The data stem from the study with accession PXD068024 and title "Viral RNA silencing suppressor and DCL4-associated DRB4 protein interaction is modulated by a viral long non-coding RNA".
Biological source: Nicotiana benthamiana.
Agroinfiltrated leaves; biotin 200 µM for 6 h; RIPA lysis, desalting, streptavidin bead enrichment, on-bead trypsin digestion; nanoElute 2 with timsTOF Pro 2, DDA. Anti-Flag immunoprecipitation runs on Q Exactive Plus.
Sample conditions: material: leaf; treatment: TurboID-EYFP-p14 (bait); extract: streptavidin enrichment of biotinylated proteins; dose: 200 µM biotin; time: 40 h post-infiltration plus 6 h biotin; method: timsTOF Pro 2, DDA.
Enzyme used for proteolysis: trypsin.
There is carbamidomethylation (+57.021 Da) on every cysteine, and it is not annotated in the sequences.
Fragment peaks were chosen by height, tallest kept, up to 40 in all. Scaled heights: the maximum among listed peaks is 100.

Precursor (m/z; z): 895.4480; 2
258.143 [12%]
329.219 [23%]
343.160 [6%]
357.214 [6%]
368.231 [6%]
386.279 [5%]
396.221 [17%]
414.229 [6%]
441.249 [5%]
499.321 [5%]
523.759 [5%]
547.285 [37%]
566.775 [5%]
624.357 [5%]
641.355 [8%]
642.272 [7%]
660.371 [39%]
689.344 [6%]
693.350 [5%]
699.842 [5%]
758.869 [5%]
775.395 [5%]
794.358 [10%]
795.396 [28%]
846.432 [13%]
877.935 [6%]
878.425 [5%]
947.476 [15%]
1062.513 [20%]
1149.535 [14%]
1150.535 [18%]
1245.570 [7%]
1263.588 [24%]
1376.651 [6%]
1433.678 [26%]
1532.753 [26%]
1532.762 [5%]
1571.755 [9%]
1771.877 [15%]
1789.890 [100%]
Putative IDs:
* SIGVGINSDTADIGSEVR | very high, 99%
Elemental formula: C73H124N22O30
Theoretical neutral mass: 1788.8854 Da
Error: -2.2 ppm
Explained intensity: 80%
Bond coverage: 12 of 17
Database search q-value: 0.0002
Measured neutral mass: 1788.881 Da
Residues the ladder does not order: S1-I2, G14-R18
Annotated peaks: 547.285 -> y5+; 660.371 -> y6+; 775.395 -> y7+; 846.432 -> y8+; 947.476 -> y9+; 1062.513 -> y10+; 1149.535 -> y11+; 1263.588 -> y12+; 1376.651 -> y13+; 1433.678 -> y14+; 1532.753 -> y15+; 795.396 -> y16++; 258.143 -> b3+; 357.214 -> b4+; 414.229 -> b5+; 641.355 -> b7+; 1245.570 -> y12-H2O+; 1571.755 -> y16-H2O+; 396.221 -> b5-H2O+; 329.219 -> a4+; 1789.890 -> prec+; 1150.535 -> y11+ isotope